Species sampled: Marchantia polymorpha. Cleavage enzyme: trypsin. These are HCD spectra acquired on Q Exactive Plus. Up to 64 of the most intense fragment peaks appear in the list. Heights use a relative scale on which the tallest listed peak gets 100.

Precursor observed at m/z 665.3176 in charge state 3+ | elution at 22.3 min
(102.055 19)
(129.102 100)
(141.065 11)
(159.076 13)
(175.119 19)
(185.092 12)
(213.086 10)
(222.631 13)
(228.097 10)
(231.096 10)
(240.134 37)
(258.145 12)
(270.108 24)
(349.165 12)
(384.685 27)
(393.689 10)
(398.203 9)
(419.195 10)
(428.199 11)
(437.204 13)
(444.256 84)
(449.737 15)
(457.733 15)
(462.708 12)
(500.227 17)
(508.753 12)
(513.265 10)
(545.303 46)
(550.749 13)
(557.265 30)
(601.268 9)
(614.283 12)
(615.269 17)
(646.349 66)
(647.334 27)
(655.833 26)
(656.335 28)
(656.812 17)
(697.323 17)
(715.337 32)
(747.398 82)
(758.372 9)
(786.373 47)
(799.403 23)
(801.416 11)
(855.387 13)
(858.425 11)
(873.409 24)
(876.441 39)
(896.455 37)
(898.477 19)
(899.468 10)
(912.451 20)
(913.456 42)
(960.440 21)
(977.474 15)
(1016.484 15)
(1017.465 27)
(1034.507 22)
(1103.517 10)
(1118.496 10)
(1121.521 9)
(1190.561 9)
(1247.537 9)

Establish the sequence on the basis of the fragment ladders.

With a charge of 3+, the precursor at m/z 665.3176 amounts to 1992.931 Da as a neutral molecule.

y series, C-terminal residue first, counted from water plus a proton (19.018):
y1 175.119: +156.101 = R
y 444.256: +269.137 = an unread stretch
y 545.303: +101.047 = T
y 646.349: +101.046 = T
y 747.398: +101.049 = T
y 876.441: +129.043 = E
y 977.474: +101.033 = T
y 1034.507: +57.033 = G
The gap from the last y ion to the whole peptide (MH+) is 959.43, which corresponds to an unread stretch

Reading the b ions from the N-terminus, with a proton (1.007) as the start:
b 557.265: +556.258 = an unread stretch
b 614.283: +57.018 = G
b 715.337: +101.054 = T
b 786.373: +71.036 = A
b 873.409: +87.036 = S
b 960.440: +87.031 = S
b 1017.465: +57.025 = G
b 1118.496: +101.031 = T
b 1247.537: +129.041 = E

Reading, N- to C-terminus: (556.258 Da)GTASSGTETTT(269.137 Da)R (unresolved stretches are given as masses).

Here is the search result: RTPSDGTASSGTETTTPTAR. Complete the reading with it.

556.258: RTPSD, 556.261 by calculation
269.137: PTA, 269.138 by calculation
Whole peptide: calculated 1992.935 Da, measured 1992.931.

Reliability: 99%
Fragment ions: y1 = 175.119; y4 = 444.256; y4 2+ = 222.631; y5 = 545.303; y6 = 646.349; y7 = 747.398; y8 = 876.441; y9 = 977.474; y10 = 1034.507; b5 = 557.265; b6 = 614.283; b7 = 715.337; b8 = 786.373; b8 2+ = 393.689; b9 = 873.409; b9 2+ = 437.204; b10 = 960.440; b11 = 1017.465; b12 = 1118.496; b13 = 1247.537; y8-H2O = 858.425; y10-H2O = 1016.484; y10-H2O 2+ = 508.753; y11-H2O = 1103.517; y12-H2O = 1190.561; b7-H2O = 697.323; b7-H2O 2+ = 349.165; b8-H2O 2+ = 384.685; b9-H2O = 855.387; b9-H2O 2+ = 428.199; b11-H2O 2+ = 500.227; b12-H2O 2+ = 550.749; b13-H2O 2+ = 615.269; a8 = 758.372; int. GT-H2O = 141.065; int. GT = 159.076; int. PS = 185.092; int. TE-H2O = 213.086; int. TE = 231.096; immonium E = 102.055